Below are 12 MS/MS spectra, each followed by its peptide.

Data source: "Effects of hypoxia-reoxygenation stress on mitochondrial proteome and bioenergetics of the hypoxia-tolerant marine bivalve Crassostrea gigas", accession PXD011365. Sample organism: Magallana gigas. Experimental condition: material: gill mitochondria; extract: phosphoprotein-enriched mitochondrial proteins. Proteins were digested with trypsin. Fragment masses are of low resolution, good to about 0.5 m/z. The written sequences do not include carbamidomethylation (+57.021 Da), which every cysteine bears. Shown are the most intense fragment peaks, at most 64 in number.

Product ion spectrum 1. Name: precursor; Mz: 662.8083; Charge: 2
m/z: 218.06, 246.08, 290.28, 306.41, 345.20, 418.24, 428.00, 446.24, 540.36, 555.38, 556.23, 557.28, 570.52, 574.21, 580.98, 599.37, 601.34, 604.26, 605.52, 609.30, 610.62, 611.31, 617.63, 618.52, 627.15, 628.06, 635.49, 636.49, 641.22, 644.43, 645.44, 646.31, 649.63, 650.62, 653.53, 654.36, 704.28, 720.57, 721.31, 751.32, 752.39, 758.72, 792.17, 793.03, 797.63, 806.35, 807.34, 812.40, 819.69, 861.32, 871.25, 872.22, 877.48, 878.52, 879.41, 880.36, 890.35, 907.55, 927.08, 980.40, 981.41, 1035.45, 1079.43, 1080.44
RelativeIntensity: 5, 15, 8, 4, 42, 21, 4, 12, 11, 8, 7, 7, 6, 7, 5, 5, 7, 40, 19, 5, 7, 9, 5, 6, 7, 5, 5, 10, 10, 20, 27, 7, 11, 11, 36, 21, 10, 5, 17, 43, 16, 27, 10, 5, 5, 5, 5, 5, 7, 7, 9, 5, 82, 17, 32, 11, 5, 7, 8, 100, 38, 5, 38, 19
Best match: NMVTQFWQDR (99%)
Ions assigned: 980.40 = y7 | 751.32 = y5 | 345.20 = b3 | 604.26 = y4 | 1079.43 = y8 | 981.41 = y7 13C | 653.53 = parent-H2O^2+ | 879.41 = y6 | 418.24 = y3 or a4 | 1080.44 = y8 13C | 721.31 = b6 | 752.39 = y5 13C | 246.08 = b2 | 446.24 = b4 | 880.36 = y6 13C | 540.36 = y8^2+ | 704.28 = b6-NH3 | 290.28 = y2 | 574.21 = b5 | 557.28 = b5-NH3 | 861.32 = y6-H2O | 890.35 = b7-NH3 | 218.06 = a2 | 1035.45 = b8

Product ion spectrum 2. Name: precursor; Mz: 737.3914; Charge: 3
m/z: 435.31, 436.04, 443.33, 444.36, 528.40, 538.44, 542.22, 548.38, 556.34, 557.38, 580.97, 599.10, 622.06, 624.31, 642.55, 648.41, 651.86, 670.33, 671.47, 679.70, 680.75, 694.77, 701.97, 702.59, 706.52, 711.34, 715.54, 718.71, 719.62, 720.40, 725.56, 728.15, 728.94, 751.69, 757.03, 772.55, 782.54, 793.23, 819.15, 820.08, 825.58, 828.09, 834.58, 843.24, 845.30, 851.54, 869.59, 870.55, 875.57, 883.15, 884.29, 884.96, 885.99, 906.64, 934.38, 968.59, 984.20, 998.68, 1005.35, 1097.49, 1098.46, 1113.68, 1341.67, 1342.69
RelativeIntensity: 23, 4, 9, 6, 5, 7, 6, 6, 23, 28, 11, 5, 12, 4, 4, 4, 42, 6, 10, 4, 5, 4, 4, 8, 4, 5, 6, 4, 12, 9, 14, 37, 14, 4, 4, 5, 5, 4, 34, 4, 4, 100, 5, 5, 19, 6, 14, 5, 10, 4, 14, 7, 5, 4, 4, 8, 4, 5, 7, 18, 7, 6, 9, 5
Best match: ITEVLPEDAEPFPTGAVPSLK (99%)
Ions assigned: 828.09 = y16^2+ | 819.15 = y16-H2O^2+ | 557.38 = y11^2+ | 556.34 = b5 | 435.31 = y9^2+ | 1097.49 = b10 | 884.29 = b17^2+ or y17^2+ | 869.59 = y9 | 622.06 = y12^2+ | 671.47 = y7 | 443.33 = b4 | 1341.67 = b12 | 968.59 = b9 | 538.44 = b5-H2O | 1098.46 = b10 13C | 1113.68 = y11 | 851.54 = y9-H2O | 528.40 = a5 | 870.55 = y9 13C | 782.54 = b7 | 772.55 = y8 | 834.58 = b16^2+ | 1342.69 = b12 13C

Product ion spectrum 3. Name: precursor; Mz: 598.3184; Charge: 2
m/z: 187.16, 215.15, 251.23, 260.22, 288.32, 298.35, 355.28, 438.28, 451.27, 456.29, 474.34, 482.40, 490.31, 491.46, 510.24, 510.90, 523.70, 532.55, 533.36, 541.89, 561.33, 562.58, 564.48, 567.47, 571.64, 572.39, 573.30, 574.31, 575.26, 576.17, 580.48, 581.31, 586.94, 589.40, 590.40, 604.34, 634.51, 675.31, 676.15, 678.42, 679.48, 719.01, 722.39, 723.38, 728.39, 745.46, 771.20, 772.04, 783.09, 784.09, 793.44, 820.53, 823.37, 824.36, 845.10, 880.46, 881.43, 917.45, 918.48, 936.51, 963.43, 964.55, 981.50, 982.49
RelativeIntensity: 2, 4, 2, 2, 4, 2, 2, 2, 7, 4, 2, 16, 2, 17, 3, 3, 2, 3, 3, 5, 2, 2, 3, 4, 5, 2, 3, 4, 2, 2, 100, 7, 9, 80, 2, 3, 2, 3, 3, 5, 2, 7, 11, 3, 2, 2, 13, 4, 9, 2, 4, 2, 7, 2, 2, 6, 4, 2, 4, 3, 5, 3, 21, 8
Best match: LTTSDNLYIR (99%)
Ions assigned: 589.40 = parent-H2O^2+ | 981.50 = y8 | 491.46 = y8^2+ | 482.40 = y8-H2O^2+ | 982.49 = y8 13C | 451.27 = y3 | 963.43 = y8-H2O | 541.89 = y9^2+ | 678.42 = y5 | 215.15 = b2 | 793.44 = y6 | 604.34 = a6 | 564.48 = y4 | 490.31 = a5 | 745.46 = b7 | 679.48 = y5 13C

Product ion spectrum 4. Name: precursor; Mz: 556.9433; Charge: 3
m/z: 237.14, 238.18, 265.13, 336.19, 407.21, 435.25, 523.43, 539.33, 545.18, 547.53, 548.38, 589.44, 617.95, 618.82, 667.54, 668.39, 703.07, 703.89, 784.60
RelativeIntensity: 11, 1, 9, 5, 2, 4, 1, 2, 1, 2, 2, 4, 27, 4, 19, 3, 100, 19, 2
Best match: TYAVGSQGGGGVDTSGKK (90%)
Ions assigned: 703.07 = y16^2+ | 617.95 = y14^2+ | 667.54 = y15^2+ | 237.14 = a2 | 265.13 = b2 | 336.19 = b3 | 435.25 = b4 | 589.44 = y13^2+ | 784.60 = y17^2+

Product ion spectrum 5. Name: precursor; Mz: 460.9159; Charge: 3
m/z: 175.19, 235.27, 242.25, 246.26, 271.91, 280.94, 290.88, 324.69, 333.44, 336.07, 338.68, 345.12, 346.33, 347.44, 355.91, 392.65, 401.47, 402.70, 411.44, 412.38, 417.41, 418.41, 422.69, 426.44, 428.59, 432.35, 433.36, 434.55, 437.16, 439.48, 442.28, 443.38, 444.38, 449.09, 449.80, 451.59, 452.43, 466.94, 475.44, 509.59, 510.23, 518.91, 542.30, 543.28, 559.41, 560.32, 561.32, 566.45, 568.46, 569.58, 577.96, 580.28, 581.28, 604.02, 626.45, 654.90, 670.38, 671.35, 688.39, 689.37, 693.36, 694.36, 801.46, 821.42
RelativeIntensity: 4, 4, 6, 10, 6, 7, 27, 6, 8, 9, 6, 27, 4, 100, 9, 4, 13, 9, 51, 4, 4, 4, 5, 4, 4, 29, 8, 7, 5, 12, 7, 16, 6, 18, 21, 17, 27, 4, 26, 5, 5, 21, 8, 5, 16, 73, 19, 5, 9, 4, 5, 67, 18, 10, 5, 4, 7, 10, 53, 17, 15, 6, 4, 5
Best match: HVSQQLQQSVAR (99%)
Ions assigned: 347.44 = b6^2+ | 560.32 = y5 | 580.28 = b5 | 688.39 = y6 | 411.44 = b7^2+ | 432.35 = y4 | 345.12 = y3 or y6^2+ | 290.88 = b5^2+ | 475.44 = b8^2+ | 518.91 = b9^2+ | 561.32 = y5 13C | 581.28 = b5 13C | 689.37 = y6 13C | 559.41 = b10-H2O^2+ | 693.36 = b6 | 401.47 = y7^2+ | 246.26 = y2 | 604.02 = b11^2+ | 671.35 = y6-NH3 | 568.46 = b10^2+ | 433.36 = y4 13C | 542.30 = y5-H2O | 670.38 = y6-H2O | 694.36 = b6 13C | 821.42 = b7 | 801.46 = y7 | 175.19 = y1

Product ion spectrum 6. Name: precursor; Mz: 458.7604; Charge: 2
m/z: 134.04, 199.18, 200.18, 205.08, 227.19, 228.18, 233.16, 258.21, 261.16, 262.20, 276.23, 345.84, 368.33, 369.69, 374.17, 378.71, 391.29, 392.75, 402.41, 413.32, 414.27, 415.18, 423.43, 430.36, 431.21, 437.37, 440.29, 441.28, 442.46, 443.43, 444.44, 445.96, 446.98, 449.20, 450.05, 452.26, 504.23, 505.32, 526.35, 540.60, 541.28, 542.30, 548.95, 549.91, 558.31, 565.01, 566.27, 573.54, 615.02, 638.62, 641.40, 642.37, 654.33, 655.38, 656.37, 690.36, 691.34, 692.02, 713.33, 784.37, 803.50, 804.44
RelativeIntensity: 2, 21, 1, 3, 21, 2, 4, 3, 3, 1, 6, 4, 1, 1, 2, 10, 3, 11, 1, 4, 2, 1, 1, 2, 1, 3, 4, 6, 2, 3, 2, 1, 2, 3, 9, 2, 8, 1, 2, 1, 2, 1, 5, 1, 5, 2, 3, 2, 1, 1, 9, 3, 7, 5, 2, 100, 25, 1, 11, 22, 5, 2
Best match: ILWIDEK (99%)
Ions assigned: 690.36 = y5 | 691.34 = y5 13C | 199.18 = a2 | 227.19 = b2 | 450.05 = parent-H2O^2+ | 641.40 = b5 | 504.23 = y4 | 276.23 = y2 | 803.50 = y6 | 413.32 = b3 | 345.84 = y5^2+ | 391.29 = y3 | 258.21 = y2-H2O | 642.37 = b5 13C | 804.44 = y6 13C | 505.32 = y4 13C

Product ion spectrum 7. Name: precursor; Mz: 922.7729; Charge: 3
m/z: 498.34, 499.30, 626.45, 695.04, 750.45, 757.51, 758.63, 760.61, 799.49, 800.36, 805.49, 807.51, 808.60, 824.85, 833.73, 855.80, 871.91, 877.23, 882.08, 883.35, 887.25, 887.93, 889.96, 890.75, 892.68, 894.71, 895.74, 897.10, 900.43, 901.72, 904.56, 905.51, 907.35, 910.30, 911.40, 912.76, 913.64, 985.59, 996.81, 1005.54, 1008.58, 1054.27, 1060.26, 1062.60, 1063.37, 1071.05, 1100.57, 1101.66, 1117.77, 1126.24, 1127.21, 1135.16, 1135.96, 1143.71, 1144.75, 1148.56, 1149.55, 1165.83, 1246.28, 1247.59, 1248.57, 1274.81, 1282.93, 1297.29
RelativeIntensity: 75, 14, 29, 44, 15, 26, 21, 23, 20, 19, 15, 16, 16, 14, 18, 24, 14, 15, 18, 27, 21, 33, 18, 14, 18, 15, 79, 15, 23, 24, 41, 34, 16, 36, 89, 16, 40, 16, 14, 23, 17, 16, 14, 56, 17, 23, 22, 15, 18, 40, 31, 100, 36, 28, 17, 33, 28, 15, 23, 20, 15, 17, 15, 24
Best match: QFCGPARPFVMDIM[+15.9949]DNNMQPLIR (85%); QFCGPARPFVM[+15.9949]DIMDNNMQPLIR (5%)
The doubt is over which residue is modified.
Ions assigned (first sequence): 1135.16 = b19^2+ | 498.34 = y4 | 695.04 = b12-H2O^2+ | 1126.24 = b19-H2O^2+ | 626.45 = y5 | 757.51 = y6 | 1005.54 = b17^2+ | 1071.05 = b18^2+ | 760.61 = b13^2+ | 1246.28 = y21^2+ | 1100.57 = y9 | 1247.59 = y10 | 799.49 = b7-H2O | 985.59 = y8 | 1248.57 = y10 13C | 1101.66 = y9 13C | 499.30 = y4 13C

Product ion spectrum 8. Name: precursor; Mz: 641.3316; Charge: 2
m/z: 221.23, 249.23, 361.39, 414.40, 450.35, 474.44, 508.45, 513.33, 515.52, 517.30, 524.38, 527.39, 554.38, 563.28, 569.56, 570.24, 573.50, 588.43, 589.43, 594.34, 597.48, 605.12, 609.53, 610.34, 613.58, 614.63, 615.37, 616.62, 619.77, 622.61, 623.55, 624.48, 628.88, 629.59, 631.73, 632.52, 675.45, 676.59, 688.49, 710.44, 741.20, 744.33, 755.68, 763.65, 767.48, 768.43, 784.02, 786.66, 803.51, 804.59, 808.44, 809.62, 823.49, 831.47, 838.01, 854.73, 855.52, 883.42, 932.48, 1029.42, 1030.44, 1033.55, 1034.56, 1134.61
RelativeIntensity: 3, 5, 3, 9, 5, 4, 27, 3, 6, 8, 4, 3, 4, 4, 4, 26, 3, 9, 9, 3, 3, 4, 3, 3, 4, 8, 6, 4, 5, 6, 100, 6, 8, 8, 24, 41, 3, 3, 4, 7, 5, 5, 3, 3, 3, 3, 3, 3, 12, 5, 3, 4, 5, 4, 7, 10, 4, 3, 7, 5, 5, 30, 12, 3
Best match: FTTEDVDLLTK (99%)
Ions assigned: 632.52 = parent-H2O^2+ | 1033.55 = y9 | 508.45 = y9-H2O^2+ | 803.51 = y7 | 1034.56 = b9 | 589.43 = y5 | 517.30 = y9^2+ | 932.48 = y8 | 249.23 = b2 | 804.59 = y7 13C | 688.49 = y6 | 474.44 = y4 | 361.39 = y3 | 1134.61 = y10 | 221.23 = a2 | 594.34 = b5 | 808.44 = b7 | 675.45 = b6-H2O

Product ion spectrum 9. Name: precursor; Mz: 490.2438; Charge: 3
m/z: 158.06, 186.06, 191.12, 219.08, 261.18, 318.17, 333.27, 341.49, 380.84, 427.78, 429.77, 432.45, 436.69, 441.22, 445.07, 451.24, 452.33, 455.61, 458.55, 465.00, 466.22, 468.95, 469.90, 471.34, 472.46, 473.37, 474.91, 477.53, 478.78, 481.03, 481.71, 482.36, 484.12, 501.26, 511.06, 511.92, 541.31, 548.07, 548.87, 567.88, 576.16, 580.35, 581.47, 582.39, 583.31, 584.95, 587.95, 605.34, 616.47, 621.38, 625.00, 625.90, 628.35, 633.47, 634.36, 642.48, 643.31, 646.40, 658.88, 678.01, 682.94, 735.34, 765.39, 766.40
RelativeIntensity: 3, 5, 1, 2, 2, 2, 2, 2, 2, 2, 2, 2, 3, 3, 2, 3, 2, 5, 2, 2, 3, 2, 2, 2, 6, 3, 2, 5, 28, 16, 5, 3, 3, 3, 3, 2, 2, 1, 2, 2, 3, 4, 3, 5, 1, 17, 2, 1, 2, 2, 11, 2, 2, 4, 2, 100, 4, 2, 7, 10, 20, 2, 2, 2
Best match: NADSRPTFEYLR (99%)
Ions assigned: 642.48 = y10^2+ | 584.95 = y9^2+ | 678.01 = y11^2+ | 186.06 = b2 | 580.35 = y4 | 451.24 = y3 | 541.31 = y8^2+

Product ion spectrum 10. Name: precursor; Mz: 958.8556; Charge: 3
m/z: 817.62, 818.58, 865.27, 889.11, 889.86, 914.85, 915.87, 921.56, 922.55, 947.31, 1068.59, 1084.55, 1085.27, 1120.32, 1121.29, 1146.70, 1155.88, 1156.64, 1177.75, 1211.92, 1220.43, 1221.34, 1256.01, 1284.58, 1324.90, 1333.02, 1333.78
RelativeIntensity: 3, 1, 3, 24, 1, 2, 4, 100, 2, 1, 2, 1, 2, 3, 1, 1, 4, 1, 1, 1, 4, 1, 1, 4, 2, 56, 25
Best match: IPPGAEAANILVGEVDFLNHPVVTFVR (90%)
Ions assigned: 921.56 = y26^3+ | 1333.02 = y25^2+ | 889.11 = y25^3+ | 1220.43 = y22^2+ | 1284.58 = y24^2+ | 1155.88 = y21^2+ | 865.27 = y15^2+ | 1120.32 = y20^2+ | 817.62 = y7 | 818.58 = y7 13C

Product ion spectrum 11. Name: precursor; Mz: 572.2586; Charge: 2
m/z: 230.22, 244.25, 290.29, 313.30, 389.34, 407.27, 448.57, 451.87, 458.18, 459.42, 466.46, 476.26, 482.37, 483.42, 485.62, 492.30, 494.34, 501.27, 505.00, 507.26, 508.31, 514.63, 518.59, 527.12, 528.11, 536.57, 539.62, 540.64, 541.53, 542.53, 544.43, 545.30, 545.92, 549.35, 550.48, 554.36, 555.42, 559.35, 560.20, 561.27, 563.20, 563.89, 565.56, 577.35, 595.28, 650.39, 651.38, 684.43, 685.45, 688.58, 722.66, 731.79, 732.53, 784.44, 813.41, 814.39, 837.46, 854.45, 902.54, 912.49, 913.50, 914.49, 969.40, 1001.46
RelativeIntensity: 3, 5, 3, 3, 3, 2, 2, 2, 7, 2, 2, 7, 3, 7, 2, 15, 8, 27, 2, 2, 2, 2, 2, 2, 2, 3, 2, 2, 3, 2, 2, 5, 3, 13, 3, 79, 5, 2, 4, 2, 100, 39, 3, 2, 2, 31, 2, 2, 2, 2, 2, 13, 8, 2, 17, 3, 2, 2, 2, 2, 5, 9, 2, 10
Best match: AASTYTCVDR (99%)
Ions assigned: 563.20 = parent-H2O^2+ | 650.39 = y5 | 501.27 = y8^2+ | 813.41 = y6 | 492.30 = y8-H2O^2+ | 549.35 = y4 | 1001.46 = y8 | 914.49 = y7 | 494.34 = b5 | 476.26 = b5-H2O | 313.30 = b4-H2O | 230.22 = b3 | 290.29 = y2 | 389.34 = y3 | 550.48 = y4 13C | 814.39 = y6 13C | 651.38 = y5 13C | 407.27 = y6^2+ | 595.28 = b6 | 854.45 = b8

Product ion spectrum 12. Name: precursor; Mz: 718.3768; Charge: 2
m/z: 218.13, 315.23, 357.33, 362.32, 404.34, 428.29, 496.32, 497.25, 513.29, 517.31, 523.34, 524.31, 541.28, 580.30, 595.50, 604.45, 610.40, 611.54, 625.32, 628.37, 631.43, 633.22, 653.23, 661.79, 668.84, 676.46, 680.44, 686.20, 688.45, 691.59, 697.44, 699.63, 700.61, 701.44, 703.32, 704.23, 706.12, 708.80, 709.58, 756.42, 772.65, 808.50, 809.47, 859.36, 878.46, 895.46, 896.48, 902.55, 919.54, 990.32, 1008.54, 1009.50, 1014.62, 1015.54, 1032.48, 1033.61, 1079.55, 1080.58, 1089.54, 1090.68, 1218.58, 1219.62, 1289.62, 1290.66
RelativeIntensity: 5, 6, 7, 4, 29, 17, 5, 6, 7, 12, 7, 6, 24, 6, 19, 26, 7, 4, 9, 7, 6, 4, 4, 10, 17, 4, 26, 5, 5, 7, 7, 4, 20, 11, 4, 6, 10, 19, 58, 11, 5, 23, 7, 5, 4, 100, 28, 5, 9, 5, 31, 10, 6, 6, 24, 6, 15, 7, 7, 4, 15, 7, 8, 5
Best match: IDQALSQYLGEAK (99%)
Ions assigned: 895.46 = y8 | 709.58 = parent-H2O^2+ | 1008.54 = y9 | 404.34 = y4 | 896.48 = y8 13C | 680.44 = y6 | 604.45 = y11^2+ | 541.28 = b5 | 1032.48 = b9 | 808.50 = y7 | 595.50 = y11-H2O^2+ | 428.29 = b4 | 1079.55 = y10 | 1218.58 = b11 | 517.31 = y5 | 756.42 = b7 | 1009.50 = y9 13C | 661.79 = y12^2+ | 919.54 = b8 | 1289.62 = b12 | 357.33 = b3 | 628.37 = b6 | 809.47 = y7 13C | 523.34 = b5-H2O | 1080.58 = y10 13C | 1219.62 = b11 13C | 513.29 = a5 | 1089.54 = b10 | 610.40 = b6-H2O | 1033.61 = b9 13C | 1014.62 = b9-H2O | 1290.66 = b12 13C | 902.55 = b8-NH3 | 218.13 = y2 | 1090.68 = b10 13C | 878.46 = y8-NH3